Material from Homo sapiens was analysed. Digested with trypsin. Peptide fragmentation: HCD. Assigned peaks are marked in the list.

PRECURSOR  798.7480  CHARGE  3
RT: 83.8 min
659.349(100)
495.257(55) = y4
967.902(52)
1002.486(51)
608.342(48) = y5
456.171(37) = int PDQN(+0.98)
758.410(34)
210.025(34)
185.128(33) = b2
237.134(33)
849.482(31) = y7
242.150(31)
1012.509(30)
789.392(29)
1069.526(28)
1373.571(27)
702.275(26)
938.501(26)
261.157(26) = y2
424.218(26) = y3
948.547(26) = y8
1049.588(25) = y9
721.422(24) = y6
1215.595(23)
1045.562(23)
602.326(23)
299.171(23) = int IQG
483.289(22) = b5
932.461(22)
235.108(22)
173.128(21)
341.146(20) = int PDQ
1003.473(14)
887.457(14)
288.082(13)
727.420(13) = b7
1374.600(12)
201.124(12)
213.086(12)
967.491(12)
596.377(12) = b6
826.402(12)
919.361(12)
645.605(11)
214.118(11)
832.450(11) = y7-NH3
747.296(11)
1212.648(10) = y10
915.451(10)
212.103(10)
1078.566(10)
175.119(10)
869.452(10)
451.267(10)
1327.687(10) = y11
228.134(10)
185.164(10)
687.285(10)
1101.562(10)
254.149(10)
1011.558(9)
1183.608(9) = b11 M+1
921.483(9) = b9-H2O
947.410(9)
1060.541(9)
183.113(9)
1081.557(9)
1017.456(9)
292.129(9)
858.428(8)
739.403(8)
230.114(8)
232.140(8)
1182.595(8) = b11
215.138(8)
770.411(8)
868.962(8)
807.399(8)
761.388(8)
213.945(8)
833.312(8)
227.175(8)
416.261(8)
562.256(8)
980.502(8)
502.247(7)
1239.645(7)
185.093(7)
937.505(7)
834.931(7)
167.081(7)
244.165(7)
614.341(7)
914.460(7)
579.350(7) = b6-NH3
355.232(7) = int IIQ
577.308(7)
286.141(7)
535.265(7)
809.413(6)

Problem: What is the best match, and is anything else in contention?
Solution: {"AIIQGLMPDQN(+0.98)YTVQIIAYNK": "fairly confident, 90%", "AIIQGLMPDQ(+0.98)NYTVQIIAYNK": "doubtful, 5%"}

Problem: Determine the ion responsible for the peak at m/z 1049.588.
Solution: The m/z 1049.588 peak is y9, meaning the last 9 residues (TVQIIAYNK), charge 1+.

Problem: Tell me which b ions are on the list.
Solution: b2, b5, b6, b7 and b11.